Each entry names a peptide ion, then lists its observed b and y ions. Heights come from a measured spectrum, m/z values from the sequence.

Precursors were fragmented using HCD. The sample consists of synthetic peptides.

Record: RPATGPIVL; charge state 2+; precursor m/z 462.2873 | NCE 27
132.102 17 y1
231.170 25 y2
290.664 29 b6^2
347.206 9 b7^2
396.740 13 b8^2
483.267 13 b5
580.320 1 b6
693.404 100 b7
792.473 27 b8

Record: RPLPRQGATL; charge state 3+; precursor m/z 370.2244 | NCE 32
132.102 96 y1
233.150 26 y2
254.161 32 b2
310.703 30 b5^2
367.245 32 b3
374.732 17 b6^2
403.243 100 b7^2
438.762 84 b8^2
489.286 33 b9^2
620.399 6 b5
805.479 6 b7

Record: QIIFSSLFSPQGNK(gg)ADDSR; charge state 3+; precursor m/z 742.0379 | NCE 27
175.119 4 y1
242.150 30 b2
262.151 32 y2
355.234 11 b3
377.178 7 y3
403.194 3 y6^2
460.215 3 y7^2
488.726 6 y8^2
492.205 8 y4
502.302 3 b4
552.755 4 y9^2
563.242 16 y5
601.281 100 y10^2
644.797 43 y11^2
676.366 2 b6
718.332 23 y12^2
774.874 12 y13^2
789.451 3 b7
805.380 8 y6
818.390 21 y14^2
861.906 28 y15^2
919.423 5 y7
935.440 28 y16^2
976.444 20 y8
991.982 23 y17^2
1048.524 2 y18^2
1104.503 6 y9
1201.556 41 y10
1288.588 21 y11
1435.656 8 y12

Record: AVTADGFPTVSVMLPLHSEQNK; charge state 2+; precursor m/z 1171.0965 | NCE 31
147.113 2 y1
171.113 14 b2
261.156 6 y2
272.160 13 b3
389.214 4 y3
458.225 5 b5
515.246 10 b6
518.257 7 y4
605.289 21 y5
662.314 17 b7
742.348 28 y6
840.443 21 y15^2
855.432 3 y7
860.415 2 b9
913.977 4 y16^2
942.488 4 y17^2
952.485 100 y8
1035.520 2 y19^2
1065.569 22 y9
1086.044 3 y20^2
1196.609 27 y10
1295.678 9 y11
1382.710 41 y12
1481.778 6 y13
1582.826 6 y14
1679.879 81 y15
1883.968 3 y17

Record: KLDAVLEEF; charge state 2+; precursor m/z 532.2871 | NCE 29
166.086 100 y1
242.186 3 b2
295.129 16 y2
320.705 3 b6^2
357.213 4 b3
385.226 7 b7^2
424.171 5 y3
428.250 5 b4
449.748 2 b8^2
527.319 42 b5
537.255 8 y4
640.403 44 b6
769.445 72 b7
898.488 80 b8

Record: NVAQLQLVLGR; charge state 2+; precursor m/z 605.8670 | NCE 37
175.119 11 y1
214.119 49 b2
232.140 15 y2
285.156 18 b3
345.224 20 y3
413.214 3 b4
444.293 19 y4
526.298 3 b5
557.377 28 y5
685.436 45 y6
798.520 57 y7
926.578 43 y8
997.615 100 y9

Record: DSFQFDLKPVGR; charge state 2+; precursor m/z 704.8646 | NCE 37
175.119 15 y1
203.066 8 b2
232.140 9 y2
331.209 3 y3
350.135 8 b3
428.262 100 y4
466.272 4 y8^2
478.193 4 b4
530.301 4 y9^2
556.357 27 y5
603.835 2 y10^2
625.262 3 b5
669.441 60 y6
740.289 2 b6
784.468 49 y7
931.536 59 y8
1059.595 24 y9
1206.663 2 y10

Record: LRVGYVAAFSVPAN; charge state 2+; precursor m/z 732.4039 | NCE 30
133.061 10 y1
204.098 8 y2
301.151 100 y3
380.229 1 b7^2
400.219 3 y4
415.748 3 b8^2
489.282 1 b9^2
532.798 1 b10^2
589.346 1 b5
688.414 2 b6
759.451 4 b7
830.488 8 b8
977.557 5 b9
1064.589 11 b10
1163.657 60 b11

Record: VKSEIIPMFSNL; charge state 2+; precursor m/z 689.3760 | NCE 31
132.102 6 y1
228.171 7 b2
246.145 18 y2
315.203 3 b3
333.177 14 y3
384.237 6 b7^2
444.245 7 b4
480.245 9 y4
557.329 31 b5
670.413 91 b6
708.339 100 y6
821.423 11 y7
898.507 32 b8
1045.575 12 b9
1132.607 10 b10
1246.650 5 b11

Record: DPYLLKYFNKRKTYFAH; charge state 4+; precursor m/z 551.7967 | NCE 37
156.077 100 y1
213.087 16 b2
227.114 16 y2
376.150 12 b3
437.903 2 y10^3
489.234 3 b4
492.258 4 y11^3
525.796 3 y8^2
534.956 12 y12^3
537.246 3 y4
572.651 13 y13^3
582.817 8 y9^2
602.318 2 b5
610.346 14 y14^3
638.293 2 y5
656.352 16 y10^2
664.700 14 y15^3
737.883 31 y11^2
801.931 20 y12^2
858.473 13 y13^2
915.015 2 y14^2

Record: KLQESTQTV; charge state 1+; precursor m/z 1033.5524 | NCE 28
370.245 32 b3
499.287 44 b4
586.320 41 b5
687.367 55 b6
792.373 26 y7
815.426 100 b7
905.457 12 y8
916.473 86 b8

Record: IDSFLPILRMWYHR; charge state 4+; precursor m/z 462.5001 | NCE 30
175.119 6 y1
229.118 7 b2
316.150 3 b3
424.566 14 y9^3
475.241 1 y3
531.277 10 y7^2
587.819 10 y8^2
636.345 100 y9^2
692.887 21 y10^2
766.421 8 y11^2

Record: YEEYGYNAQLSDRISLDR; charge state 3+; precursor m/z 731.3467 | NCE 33
175.119 42 y1
290.146 2 y2
293.113 56 b2
380.227 12 y6^2
403.230 2 y3
422.156 18 b3
481.257 5 y8^2
490.262 6 y4
537.799 5 y9^2
601.828 7 y10^2
603.346 4 y5
637.347 14 y11^2
694.368 29 y12^2
759.447 6 y6
775.900 24 y13^2
804.410 100 y14^2
885.942 74 y15^2
950.463 83 y16^2
1014.985 20 y17^2

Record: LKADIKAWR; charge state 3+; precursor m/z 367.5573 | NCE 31
175.119 46 y1
242.186 12 b2
280.669 17 y4^2
313.223 4 b3
337.211 25 y5^2
361.198 18 y2
394.724 7 y6^2
428.250 22 b4
430.243 18 y7^2
432.235 100 y3
494.290 19 y8^2
560.330 54 y4
673.414 13 y5
788.441 11 y6
859.478 12 y7